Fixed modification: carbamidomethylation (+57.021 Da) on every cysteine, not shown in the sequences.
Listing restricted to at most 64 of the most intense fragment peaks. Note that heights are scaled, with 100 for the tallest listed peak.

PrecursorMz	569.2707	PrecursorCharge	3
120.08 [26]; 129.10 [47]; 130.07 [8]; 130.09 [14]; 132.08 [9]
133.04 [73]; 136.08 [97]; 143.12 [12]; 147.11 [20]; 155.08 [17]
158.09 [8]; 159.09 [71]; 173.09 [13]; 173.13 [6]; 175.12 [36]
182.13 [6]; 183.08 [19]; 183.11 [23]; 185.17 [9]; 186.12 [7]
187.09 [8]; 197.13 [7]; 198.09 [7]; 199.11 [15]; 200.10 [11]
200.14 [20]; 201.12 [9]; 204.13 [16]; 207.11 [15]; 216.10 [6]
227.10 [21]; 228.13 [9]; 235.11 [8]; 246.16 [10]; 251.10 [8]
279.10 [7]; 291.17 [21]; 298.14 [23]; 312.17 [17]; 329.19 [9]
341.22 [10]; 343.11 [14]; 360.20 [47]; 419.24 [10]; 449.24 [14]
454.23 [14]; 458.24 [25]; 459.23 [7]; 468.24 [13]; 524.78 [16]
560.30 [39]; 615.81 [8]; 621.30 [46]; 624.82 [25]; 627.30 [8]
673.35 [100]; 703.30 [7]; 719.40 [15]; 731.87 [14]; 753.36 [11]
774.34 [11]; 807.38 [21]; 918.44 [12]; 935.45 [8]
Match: EACPEAITDGSRPFR
Certainty: 99%
Modified residues: only the fixed ones
Molecular formula: C71H112N22O25S
Calculated monoisotopic mass: 1704.7890 Da
Precursor error: +0.8 ppm
Backbone bonds with an ion: 9 of 14
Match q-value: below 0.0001
Source protein: Mechanosensitive ion channel MscS domain-containing protein (PTTT1_LOCUS48479, A0A8J9XC54)
Order taken from the database: E1-A2, T8-D9, G10-R12, P13-F14
Fragment annotation:
120.08 [26] "imm(F)"; 129.10 [47] "unknown"; 130.07 [8] "unknown"; 130.09 [14] "unknown"; 132.08 [9] "unknown"
133.04 [73] "imm(C(cam))"; 136.08 [97] "unknown"; 143.12 [12] "unknown"; 147.11 [20] "unknown"; 155.08 [17] "unknown"
158.09 [8] "y(1)-17"; 159.09 [71] "unknown"; 173.09 [13] "a(2)"; 173.13 [6] "unknown"; 175.12 [36] "y(1)"
182.13 [6] "unknown"; 183.08 [19] "b(2)-18"; 183.11 [23] "unknown"; 185.17 [9] "unknown"; 186.12 [7] "unknown"
187.09 [8] "unknown"; 197.13 [7] "unknown"; 198.09 [7] "unknown"; 199.11 [15] "unknown"; 200.10 [11] "unknown"
200.14 [20] "unknown"; 201.12 [9] "unknown"; 204.13 [16] "unknown"; 207.11 [15] "unknown"; 216.10 [6] "unknown"
227.10 [21] "unknown"; 228.13 [9] "unknown"; 235.11 [8] "unknown"; 246.16 [10] "unknown"; 251.10 [8] "unknown"
279.10 [7] "unknown"; 291.17 [21] "unknown"; 298.14 [23] "int. PEA"; 312.17 [17] "unknown"; 329.19 [9] "unknown"
341.22 [10] "unknown"; 343.11 [14] "b(3)-18"; 360.20 [47] "y(6)^2"; 419.24 [10] "y(3)"; 449.24 [14] "y(12)^3"
454.23 [14] "unknown"; 458.24 [25] "unknown"; 459.23 [7] "y(8)-18^2"; 468.24 [13] "y(8)^2"; 524.78 [16] "y(9)^2"
560.30 [39] "y(10)^2"; 615.81 [8] "y(11)-18^2"; 621.30 [46] "unknown"; 624.82 [25] "y(11)^2"; 627.30 [8] "int. PEAITD"
673.35 [100] "y(12)^2"; 703.30 [7] "unknown"; 719.40 [15] "y(6)"; 731.87 [14] "unknown"; 753.36 [11] "y(13)^2"
774.34 [11] "unknown"; 807.38 [21] "unknown"; 918.44 [12] "y(8)-17"; 935.45 [8] "unknown"

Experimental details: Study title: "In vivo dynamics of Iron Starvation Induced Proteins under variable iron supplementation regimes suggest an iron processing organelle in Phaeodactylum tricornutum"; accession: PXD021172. The biological material was derived from Phaeodactylum tricornutum. Sample details: material: cells. Enzymatic digestion was performed using trypsin. The instrument was Q Exactive Plus.